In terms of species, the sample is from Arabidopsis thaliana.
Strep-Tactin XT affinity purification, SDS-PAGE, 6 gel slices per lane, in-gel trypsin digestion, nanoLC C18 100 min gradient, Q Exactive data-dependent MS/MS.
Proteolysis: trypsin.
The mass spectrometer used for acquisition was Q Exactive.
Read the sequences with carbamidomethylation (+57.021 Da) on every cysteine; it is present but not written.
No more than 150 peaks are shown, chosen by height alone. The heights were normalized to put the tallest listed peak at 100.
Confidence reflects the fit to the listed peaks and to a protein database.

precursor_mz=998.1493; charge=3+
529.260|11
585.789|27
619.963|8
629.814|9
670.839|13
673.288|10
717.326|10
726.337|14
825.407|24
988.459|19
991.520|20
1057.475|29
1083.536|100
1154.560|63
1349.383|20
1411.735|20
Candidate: TPEQQAAVYSLSTMMSLAPEDTFTVFK
Reliability: tentative
Competing matches: nothing close
Measured neutral mass: 2991.426 Da
Annotated peaks: 726.337 -> b7, 825.407 -> b8, 988.459 -> b9, 1057.475 -> b10-H2O, 1083.536 -> y9, 1154.560 -> y10